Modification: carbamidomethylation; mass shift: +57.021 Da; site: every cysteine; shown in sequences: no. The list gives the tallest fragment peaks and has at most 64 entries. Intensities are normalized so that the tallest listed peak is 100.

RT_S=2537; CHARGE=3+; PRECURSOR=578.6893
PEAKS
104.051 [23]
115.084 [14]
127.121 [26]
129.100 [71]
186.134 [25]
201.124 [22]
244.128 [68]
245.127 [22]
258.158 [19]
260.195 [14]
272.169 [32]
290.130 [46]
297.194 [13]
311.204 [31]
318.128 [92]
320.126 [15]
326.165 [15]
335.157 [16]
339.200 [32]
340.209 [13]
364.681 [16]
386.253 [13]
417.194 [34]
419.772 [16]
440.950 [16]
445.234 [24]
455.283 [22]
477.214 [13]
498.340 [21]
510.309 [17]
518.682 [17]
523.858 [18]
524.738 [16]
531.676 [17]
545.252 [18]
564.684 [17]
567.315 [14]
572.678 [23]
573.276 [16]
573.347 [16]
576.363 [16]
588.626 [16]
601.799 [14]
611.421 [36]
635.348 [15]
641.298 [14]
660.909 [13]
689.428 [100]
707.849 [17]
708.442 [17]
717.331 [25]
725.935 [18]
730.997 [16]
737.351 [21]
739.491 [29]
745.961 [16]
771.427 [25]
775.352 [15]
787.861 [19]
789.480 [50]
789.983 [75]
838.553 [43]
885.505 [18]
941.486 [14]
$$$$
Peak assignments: y13++ at 689.428, y15++ iso1 at 789.983, a1 at 129.100, b2 at 244.128, y15++ at 789.480, b3-H2O at 339.200, precursor-H2O+++ at 572.678, y8++ at 455.283, y9-H2O++ at 510.309, y14++ at 745.961, y2 at 260.195, y12++ at 660.909
Best match: [+43.0058]-LSLGGLLQPEKPVVLK 0.35; or anything else 0.65
Precursor neutral mass: 1733.046 Da

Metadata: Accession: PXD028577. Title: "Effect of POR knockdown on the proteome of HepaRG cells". The origin of the sample is Homo sapiens. Experimental condition: strain: HepaRG; material: differentiated HepaRG cells. Proteins were proteolysed with trypsin. Instrument for these spectra: 6550 iFunnel Q-TOF LC/MS.